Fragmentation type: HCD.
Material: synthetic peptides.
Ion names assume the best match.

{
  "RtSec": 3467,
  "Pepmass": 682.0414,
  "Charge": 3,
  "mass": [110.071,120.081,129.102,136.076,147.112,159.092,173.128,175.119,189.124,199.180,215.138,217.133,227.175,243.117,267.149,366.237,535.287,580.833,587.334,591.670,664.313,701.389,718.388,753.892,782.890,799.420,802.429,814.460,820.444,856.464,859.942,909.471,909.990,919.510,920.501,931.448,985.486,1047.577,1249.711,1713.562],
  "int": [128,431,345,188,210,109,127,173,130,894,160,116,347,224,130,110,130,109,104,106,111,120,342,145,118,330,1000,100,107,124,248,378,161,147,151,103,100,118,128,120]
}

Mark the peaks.
y1 (147.112), y7 (820.444), y8 (919.510), y11 (1249.711), y13^2+ (718.388), y14^2+ (753.892), y15^2+ (802.429), y16^2+ (859.942), y17^2+ (909.471), b2 (227.175), y1-H2O (129.102), a2 (199.180), F immonium (120.081)

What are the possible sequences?
LIVDPAGEMAKVQDFLGLK - 0.99

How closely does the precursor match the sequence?
From the calculated m/z, 682.0431, an error of -2.5 ppm follows.

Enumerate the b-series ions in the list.
b2.